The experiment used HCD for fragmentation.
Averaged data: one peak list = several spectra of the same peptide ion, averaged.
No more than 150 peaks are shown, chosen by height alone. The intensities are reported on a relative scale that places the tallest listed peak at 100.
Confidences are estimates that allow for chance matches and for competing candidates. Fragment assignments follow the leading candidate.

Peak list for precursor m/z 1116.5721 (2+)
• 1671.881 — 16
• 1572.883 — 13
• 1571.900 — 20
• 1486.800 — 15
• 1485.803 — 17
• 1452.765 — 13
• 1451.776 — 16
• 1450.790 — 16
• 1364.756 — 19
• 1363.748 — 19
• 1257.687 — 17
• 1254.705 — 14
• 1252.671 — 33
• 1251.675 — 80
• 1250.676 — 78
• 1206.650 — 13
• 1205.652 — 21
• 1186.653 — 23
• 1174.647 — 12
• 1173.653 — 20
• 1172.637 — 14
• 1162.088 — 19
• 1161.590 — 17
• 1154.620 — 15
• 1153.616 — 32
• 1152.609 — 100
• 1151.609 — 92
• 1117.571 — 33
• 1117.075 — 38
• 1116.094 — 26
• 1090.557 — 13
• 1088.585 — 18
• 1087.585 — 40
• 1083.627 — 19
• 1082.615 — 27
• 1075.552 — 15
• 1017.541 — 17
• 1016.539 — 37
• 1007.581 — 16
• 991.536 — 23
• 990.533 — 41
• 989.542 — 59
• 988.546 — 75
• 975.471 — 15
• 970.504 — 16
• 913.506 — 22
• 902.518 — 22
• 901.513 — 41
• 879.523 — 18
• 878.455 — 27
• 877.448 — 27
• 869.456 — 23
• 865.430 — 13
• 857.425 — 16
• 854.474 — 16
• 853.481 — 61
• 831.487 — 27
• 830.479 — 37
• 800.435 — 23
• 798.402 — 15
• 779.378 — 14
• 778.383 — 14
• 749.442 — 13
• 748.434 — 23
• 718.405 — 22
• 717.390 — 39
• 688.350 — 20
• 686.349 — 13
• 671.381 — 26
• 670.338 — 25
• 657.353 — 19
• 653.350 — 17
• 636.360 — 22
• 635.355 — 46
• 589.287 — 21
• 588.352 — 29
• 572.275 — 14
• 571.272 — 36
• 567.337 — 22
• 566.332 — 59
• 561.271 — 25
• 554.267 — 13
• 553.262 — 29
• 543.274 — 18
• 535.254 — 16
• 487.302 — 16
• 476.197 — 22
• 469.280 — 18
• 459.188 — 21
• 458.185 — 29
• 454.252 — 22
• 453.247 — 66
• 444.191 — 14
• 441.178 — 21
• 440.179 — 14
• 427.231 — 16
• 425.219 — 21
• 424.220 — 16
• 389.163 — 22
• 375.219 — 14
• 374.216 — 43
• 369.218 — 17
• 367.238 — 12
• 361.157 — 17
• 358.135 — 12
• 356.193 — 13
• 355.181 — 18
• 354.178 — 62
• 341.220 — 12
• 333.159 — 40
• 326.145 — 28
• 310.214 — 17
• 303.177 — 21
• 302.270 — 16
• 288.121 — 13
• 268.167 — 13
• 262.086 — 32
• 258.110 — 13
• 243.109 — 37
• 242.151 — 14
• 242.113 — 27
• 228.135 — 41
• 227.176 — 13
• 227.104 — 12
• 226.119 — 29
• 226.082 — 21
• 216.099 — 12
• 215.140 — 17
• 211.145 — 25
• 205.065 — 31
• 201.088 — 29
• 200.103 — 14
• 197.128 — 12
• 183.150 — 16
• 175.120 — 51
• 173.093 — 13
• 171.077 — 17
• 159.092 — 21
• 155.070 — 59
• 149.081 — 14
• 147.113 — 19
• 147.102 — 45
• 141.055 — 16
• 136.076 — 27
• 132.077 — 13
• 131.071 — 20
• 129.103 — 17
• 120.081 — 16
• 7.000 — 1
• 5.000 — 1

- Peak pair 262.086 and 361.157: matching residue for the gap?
  The match is valine (V): gap 99.071, residue mass 99.068.

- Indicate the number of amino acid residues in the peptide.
  It has 21 residues.

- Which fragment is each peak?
  imm Y	136.076
imm W	159.092
b2	205.065
b3	262.086
a4	333.159
b4	361.157
y4	469.280
b6	561.271
y6	657.353
y8	853.481
y8 M+1	854.474
b9	975.471
y9	1016.539
y9 M+1	1017.541
y10	1087.585
y10 M+1	1088.585
b12-CH4SO	1152.609
b12-CH4SO M+1	1153.616
b12-CH4SO M+2	1154.620
y11	1186.653
y12	1257.687
y14	1485.803
y14 M+1	1486.800
y15	1671.881

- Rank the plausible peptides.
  {"M(ox)GGVSLWDLAVAYPVTSHLTV": "99%"}

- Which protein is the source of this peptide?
  Vitamin B12 transporter BtuB (btuB, P06129), residues 561 to 581.

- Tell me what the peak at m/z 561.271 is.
  At m/z 561.271: b6, corresponding to the first 6 residues (MGGVSL), charge 1+.

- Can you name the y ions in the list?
  y4, y6, y8, y9, y10, y11, y12, y14 and y15.

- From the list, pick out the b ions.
  b2, b3, b4, b6 and b9.